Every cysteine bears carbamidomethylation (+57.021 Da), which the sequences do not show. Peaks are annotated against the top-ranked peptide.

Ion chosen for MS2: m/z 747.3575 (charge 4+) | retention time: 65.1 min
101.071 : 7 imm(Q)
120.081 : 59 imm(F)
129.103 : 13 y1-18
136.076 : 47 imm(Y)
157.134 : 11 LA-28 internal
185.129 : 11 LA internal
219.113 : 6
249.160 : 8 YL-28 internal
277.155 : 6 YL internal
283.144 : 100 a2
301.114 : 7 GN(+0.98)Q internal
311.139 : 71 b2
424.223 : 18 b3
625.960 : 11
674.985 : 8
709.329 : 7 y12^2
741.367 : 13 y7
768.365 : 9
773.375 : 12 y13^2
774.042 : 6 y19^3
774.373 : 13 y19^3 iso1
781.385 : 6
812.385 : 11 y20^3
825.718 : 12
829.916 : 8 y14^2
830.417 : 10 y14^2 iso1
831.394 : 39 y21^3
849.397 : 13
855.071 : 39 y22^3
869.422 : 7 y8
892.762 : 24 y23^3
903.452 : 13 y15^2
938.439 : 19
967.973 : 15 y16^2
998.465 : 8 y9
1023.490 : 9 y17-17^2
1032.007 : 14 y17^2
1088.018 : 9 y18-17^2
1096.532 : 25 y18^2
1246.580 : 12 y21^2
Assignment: FYLAGN(+0.98)QEQEFLKYQQEQGGHQSQK
Estimated confidence: leaning, 65%
Lower-ranked matches: FYLAGNQ(+0.98)EQEFLKYQQEQGGHQSQK - doubtful, 15%; FYLAGNQEQEFLKYQQEQGGHQSQK selected as M+1 - doubtful, 10%
Observed mass: 2985.401 Da

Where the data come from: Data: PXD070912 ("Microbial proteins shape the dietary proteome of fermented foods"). Sample details: material: tempeh; extract: SDS lysate, S-Trap tryptic peptides. The proteins underwent trypsin digestion. Note that the data were acquired on Orbitrap Exploris 480 with HCD fragmentation.